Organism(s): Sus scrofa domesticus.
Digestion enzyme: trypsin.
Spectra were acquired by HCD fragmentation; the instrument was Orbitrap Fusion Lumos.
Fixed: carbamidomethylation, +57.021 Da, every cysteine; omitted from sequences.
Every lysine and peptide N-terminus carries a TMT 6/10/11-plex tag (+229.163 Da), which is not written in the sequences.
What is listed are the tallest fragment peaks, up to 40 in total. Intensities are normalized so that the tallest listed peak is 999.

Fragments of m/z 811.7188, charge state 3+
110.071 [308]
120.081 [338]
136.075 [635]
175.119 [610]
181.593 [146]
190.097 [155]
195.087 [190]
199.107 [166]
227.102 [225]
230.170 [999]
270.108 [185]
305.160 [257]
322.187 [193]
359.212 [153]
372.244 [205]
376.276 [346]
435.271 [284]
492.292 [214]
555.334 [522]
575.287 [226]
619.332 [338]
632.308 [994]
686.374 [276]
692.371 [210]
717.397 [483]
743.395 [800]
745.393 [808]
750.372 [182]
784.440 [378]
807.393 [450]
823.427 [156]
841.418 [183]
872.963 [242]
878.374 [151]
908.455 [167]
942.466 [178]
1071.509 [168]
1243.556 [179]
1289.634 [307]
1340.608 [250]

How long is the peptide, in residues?
The peptide is 19 residues long.

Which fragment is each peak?
120.081 -> Imm-F, 136.075 -> Imm-Y, 175.119 -> y1, 230.170 -> cleaved tag, 270.108 -> internal PGD, 305.160 -> y2-NH3, 322.187 -> y2, 359.212 -> b1, 435.271 -> y3, 575.287 -> b3, 632.308 -> b4, 717.397 -> a5, 745.393 -> b5, 841.418 -> y6, 908.455 -> b6, 942.466 -> y7, 1071.509 -> y8, 1243.556 -> y10, 1340.608 -> y11

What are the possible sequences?
ESEGLYGQPGDETYQDIFR [confident]
Further peaks fit a co-eluting peptide: M[Oxidation]LEMGITGPEGHVLSRPEELEAEAVFR (4+), giving 492.292 -> y4, 619.332 -> b3, 692.371 -> y6, 750.372 -> b4, 807.393 -> b5, 1289.634 -> y11